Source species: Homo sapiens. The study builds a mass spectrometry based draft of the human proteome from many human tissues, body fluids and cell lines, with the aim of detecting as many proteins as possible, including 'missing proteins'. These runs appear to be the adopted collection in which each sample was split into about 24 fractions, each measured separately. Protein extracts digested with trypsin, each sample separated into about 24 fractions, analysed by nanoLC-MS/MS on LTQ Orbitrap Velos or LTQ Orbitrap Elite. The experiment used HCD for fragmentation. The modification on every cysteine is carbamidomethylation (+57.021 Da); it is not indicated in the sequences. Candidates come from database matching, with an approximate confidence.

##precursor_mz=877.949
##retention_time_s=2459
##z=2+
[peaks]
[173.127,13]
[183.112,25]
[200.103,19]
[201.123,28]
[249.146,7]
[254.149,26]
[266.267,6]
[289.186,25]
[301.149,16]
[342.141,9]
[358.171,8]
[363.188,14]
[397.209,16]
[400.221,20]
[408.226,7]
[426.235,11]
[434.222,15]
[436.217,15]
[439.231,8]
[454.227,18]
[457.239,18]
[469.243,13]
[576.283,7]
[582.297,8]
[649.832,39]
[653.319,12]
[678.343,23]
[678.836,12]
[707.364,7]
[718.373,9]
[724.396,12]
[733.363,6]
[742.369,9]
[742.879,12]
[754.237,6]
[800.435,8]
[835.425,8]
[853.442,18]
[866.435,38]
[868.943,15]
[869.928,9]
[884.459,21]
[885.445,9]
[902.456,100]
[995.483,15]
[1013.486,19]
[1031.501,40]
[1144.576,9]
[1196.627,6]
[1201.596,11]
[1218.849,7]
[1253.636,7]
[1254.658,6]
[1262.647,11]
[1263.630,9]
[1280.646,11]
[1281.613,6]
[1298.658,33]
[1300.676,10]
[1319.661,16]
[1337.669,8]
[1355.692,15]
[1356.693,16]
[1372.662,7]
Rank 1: VTAQGPGLEPSGNIAN[Deamidated]KT
Probability: 0.98
Mods: deamidation on N16; Calculated mass: 1753.8846 Da; From protein: Filamin-A (FLNA, P21333); Protein's organism: Homo sapiens; Observed mass: 1753.883 Da
What each peak is: 363.188 [y3]; 434.222 [y4]; 718.373 [y7]; 902.456 [y9]; 1031.501 [y10]; 1144.576 [y11]; 1201.596 [y12]; 1298.658 [y13]; 649.832 [y13 2+]; 1355.692 [y14]; 678.343 [y14 2+]; 742.369 [y15 2+]; 201.123 [b2]; 400.221 [b4]; 457.239 [b5]; 724.396 [b8]; 853.442 [b9]; 1013.486 [y10-H2O]; 1280.646 [y13-H2O]; 1337.669 [y14-H2O]; 733.363 [y15-H2O 2+]; 183.112 [b2-H2O]; 254.149 [b3-H2O]; 439.231 [b5-H2O]; 707.364 [b8-NH3]; 835.425 [b9-H2O]; 173.127 [a2]; 868.943 [prec-H2O 2+]; 200.103 [internal AQ]; 301.149 [internal TAQ]; 358.171 [internal TAQG]; 397.209 [internal PGLE]; 469.243 [internal PSGNI]; 1356.693 [y14 iso1]